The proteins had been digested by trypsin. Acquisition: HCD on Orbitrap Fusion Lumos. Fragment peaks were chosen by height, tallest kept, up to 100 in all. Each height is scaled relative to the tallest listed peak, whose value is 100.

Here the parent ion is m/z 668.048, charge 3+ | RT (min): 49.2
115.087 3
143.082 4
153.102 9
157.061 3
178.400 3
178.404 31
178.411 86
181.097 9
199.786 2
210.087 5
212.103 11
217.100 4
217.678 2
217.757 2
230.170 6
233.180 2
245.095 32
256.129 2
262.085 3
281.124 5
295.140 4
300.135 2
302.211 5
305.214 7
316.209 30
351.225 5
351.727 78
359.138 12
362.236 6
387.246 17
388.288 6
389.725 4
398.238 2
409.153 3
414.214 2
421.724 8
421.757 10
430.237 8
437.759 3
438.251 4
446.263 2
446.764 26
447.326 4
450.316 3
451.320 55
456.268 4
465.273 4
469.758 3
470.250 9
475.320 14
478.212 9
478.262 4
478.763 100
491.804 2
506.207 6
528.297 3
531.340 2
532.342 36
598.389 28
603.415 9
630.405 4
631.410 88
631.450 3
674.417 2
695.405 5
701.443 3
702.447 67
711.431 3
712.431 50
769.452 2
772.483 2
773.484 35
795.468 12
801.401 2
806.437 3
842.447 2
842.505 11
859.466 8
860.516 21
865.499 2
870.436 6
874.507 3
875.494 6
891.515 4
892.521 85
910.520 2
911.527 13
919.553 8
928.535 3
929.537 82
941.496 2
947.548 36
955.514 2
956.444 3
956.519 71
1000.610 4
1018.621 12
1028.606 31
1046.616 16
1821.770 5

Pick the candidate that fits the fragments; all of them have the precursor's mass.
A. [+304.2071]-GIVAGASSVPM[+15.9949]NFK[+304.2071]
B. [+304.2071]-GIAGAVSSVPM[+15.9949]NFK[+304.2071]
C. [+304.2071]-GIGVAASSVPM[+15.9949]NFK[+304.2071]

C, [+304.2071]-GIGVAASSVPM[+15.9949]NFK[+304.2071].

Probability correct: 99%
Peak labels:
mz,ion
478.763,y5++
631.410,b4+
892.521,y5-CH4SO+
929.537,b8-H2O+
956.519,y5+
702.447,b5+
451.320,y1+
712.431,y3+
947.548,b8+
532.342,b3+
773.484,b6+
245.095,internal PM[+15.9949]
1028.606,b9-H2O+
598.389,y2+
446.764,y5-CH4SO++
860.516,b7+
1046.616,b9+
475.320,b2+
1018.621,a9+
795.468,y4-CH4SO+
359.138,internal PM[+15.9949]N
842.505,b7-H2O+
603.415,a4+
470.250,y5-NH3++
430.237,y4++
919.553,a8+
859.466,y4+
421.724,y4-NH3++
305.214,cleaved tag
506.207,internal PM[+15.9949]NF
362.236,b1+
695.405,y3-NH3+
143.082,internal AA
447.326,a2+
217.100,internal PM[+15.9949]-CO
528.297,y6++
115.087,internal AA-CO
409.153,internal M[+15.9949]NF
262.085,internal M[+15.9949]N
842.447,y4-NH3+
398.238,y4-CH4SO++